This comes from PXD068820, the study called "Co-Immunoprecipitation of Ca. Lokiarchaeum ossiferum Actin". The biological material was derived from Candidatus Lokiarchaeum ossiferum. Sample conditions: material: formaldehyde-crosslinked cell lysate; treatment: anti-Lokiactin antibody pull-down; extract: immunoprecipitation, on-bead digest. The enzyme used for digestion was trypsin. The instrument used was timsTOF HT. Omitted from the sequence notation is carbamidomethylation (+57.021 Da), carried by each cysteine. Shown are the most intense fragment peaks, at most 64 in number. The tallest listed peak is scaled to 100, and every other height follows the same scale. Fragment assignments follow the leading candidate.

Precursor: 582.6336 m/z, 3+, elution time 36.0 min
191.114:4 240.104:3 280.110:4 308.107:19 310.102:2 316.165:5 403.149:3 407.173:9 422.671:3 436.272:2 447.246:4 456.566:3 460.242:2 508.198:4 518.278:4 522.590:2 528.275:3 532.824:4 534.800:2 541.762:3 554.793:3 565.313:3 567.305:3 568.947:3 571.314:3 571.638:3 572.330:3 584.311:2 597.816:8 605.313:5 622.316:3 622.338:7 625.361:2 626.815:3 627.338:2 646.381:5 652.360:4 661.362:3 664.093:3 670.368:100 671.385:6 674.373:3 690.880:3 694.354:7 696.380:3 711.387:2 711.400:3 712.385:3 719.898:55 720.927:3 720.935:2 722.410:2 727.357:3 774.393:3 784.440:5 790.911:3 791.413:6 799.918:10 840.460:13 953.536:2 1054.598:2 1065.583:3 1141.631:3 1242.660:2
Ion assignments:
518.28 → y4
646.38 → y5 +K
840.46 → y7 +GH
953.54 → y8 +L
1054.60 → y9 +T
1141.63 → y10 +S
571.31 → y10^2+
1242.66 → y11 +T
670.37 → y12^2+ +P
447.25 → y12^3+
719.90 → y13^2+ +V
799.92 → y14^2+ +C
308.11 → b2 +FC
407.17 → b3 +V
661.36 → y12-H2O^2+
711.39 → y13-NH3^2+
790.91 → y14-H2O^2+
791.41 → y14-NH3^2+
541.76 → b10-H2O^2+
727.36 → b13-NH3^2+
280.11 → a2
Candidates, best first:
- FCVPTSTLGHKLEEK, 99%
Modified residues: only the fixed ones
Formula: C77H124N20O24S
Matched intensity: 63%
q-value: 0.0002
From protein: NADH:ubiquinone oxidoreductase-like 20kDa subunit domain-containing protein (NEF87_001642, A0ABY6HR48)
Neutral mass: 1744.879 Da
Order not fixed by the main ion series: G9-H10, L12-K15